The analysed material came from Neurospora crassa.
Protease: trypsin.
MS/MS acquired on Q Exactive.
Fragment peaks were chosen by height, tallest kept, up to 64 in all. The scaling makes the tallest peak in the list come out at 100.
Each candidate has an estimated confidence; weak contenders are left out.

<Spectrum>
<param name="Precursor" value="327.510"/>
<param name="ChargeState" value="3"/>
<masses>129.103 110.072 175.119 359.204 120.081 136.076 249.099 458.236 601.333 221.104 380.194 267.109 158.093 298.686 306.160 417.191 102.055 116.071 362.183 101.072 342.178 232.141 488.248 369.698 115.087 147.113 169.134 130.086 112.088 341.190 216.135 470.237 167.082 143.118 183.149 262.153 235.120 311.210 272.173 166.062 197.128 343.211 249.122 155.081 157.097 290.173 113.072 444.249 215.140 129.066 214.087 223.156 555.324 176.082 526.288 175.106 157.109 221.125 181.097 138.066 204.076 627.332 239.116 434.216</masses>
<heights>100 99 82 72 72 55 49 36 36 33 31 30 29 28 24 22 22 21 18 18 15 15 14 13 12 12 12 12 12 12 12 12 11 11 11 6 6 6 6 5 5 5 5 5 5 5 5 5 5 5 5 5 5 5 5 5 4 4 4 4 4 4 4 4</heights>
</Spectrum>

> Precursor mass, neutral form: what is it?
979.508 Da, from (m/z − 1.00728) × 3.

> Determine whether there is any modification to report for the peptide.
Yes. To be listed: deamidation on Q5.

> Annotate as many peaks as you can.
110.072 (imm(H)), 175.119 (y1), 359.204 (y3), 601.333 (y5), 380.194 (b3), 158.093 (y1-NH3), 102.055 (imm(E)), 362.183 (b3-H2O), 342.178 (y3-NH3), 488.248 (y4), 369.698 (y6++), 112.088 (imm(R-NH3)), 341.190 (y3-H2O), 470.237 (y4-H2O), 262.153 (y2), 215.140 (a2), 157.109 (y1-H2O), 434.216 (y7++)

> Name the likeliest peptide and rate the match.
{"IEHIQ(+0.98)PSR": "high, 99%"}

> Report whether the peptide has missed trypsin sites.
Count: 0.

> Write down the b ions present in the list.
b3.

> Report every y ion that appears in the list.
y1, y2, y3, y4, y5, y6 and y7.

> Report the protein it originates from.
Ribosomal protein Srp1 (NCU01948, Q7SDY8), residues 93 to 100.